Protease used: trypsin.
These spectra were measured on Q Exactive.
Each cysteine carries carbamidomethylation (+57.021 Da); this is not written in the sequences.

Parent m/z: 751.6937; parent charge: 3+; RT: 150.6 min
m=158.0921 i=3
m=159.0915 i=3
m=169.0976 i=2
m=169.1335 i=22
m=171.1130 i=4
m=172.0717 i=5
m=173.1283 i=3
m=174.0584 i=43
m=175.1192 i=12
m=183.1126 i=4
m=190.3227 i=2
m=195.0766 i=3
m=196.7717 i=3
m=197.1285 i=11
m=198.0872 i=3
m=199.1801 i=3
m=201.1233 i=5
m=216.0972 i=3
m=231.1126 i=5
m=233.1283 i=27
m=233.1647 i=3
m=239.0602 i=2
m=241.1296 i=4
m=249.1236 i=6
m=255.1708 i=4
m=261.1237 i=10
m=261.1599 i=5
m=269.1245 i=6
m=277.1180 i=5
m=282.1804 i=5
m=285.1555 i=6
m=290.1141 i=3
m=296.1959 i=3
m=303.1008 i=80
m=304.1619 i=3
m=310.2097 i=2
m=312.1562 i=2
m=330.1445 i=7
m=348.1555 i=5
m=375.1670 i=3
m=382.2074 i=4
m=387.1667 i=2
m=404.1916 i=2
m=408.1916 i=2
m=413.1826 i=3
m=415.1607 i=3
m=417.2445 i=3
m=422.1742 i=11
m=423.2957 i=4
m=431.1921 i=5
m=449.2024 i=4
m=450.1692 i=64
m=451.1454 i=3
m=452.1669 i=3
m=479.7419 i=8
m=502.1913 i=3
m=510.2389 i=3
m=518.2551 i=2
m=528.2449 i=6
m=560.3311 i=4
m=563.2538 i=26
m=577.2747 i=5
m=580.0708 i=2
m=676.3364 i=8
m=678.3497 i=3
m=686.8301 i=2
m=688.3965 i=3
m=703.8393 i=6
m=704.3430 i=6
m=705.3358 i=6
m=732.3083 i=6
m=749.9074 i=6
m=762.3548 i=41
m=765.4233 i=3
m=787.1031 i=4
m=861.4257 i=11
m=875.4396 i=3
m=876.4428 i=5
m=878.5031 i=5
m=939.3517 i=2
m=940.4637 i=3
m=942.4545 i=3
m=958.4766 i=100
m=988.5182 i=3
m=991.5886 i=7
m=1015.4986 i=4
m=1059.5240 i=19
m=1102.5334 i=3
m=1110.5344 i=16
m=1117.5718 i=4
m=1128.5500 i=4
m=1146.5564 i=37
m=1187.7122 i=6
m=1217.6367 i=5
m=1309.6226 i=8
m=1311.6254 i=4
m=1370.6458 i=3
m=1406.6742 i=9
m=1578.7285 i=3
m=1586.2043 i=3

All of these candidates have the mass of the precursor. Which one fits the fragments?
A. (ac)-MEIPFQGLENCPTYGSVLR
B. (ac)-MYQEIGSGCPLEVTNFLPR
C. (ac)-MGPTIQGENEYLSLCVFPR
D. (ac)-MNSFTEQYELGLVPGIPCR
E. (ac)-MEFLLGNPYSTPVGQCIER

Answer E: (ac)-MEFLLGNPYSTPVGQCIER. Matching the b and y ions to the spectrum gives 4 for A, 2 for B, 3 for C, 2 for D and 19 for E.

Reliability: 99%
Peak identities:
175.1192 y1
304.1619 y2
417.2445 y3
577.2747 y4
705.3358 y5
762.3548 y6
861.4257 y7
958.4766 y8
479.7419 y8++
1059.5240 y9
1146.5564 y10
1309.6226 y11
1406.6742 y12
703.8393 y12++
174.0584 b1
303.1008 b2
450.1692 b3
563.2538 b4
676.3364 b5
158.0921 y1-NH3
940.4637 y8-H2O
1128.5500 y10-H2O
422.1742 a3
169.1335 internal PV-CO
171.1130 internal LG
172.0717 internal GN
197.1285 internal PV
233.1283 internal PY-CO
233.1647 internal FL-CO
249.1236 internal EF-CO
261.1237 internal PY
261.1599 internal FL
269.1245 internal GNP
277.1180 internal EF
285.1555 internal LGN
330.1445 internal PYS-H2O
348.1555 internal PYS
375.1670 internal NPY
382.2074 internal LGNP
449.2024 internal PYST
704.3430 y12++ M+1